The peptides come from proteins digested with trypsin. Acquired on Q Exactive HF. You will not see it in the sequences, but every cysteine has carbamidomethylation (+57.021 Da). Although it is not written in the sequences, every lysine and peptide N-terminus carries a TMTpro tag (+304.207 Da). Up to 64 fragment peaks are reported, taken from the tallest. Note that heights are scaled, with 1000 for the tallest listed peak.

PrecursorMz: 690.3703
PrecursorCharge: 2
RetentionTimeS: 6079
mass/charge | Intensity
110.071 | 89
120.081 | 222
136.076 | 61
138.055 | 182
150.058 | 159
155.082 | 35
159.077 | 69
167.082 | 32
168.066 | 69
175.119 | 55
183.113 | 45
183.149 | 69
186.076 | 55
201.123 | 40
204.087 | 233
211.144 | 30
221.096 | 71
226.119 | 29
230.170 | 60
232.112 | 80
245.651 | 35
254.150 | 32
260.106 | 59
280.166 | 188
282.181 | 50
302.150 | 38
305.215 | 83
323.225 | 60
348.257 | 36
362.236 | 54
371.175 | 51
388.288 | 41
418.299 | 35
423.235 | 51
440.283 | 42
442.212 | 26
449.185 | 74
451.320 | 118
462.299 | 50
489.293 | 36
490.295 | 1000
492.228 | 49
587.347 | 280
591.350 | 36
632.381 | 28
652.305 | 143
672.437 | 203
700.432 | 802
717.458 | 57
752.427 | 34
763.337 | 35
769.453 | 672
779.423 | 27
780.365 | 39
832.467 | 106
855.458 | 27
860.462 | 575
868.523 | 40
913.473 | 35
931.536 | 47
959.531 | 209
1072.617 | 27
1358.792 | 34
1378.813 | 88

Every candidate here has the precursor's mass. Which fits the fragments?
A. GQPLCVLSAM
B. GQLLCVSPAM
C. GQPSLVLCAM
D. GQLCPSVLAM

Chosen: A (GQPLCVLSAM).

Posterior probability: 99%
Fragment ions:
150.058 y1
221.096 y2
362.236 b1
490.295 b2
587.347 b3
700.432 b4
860.462 b5
959.531 b6
1072.617 b7
462.299 a2
672.437 a4
832.467 a5
931.536 a6
159.077 internal SA
183.113 internal LS-H2O
183.149 internal PL-CO
201.123 internal LS
211.144 internal PL
226.119 internal QP
232.112 internal CV-CO
260.106 internal CV
371.175 internal PLC
305.215 tag ion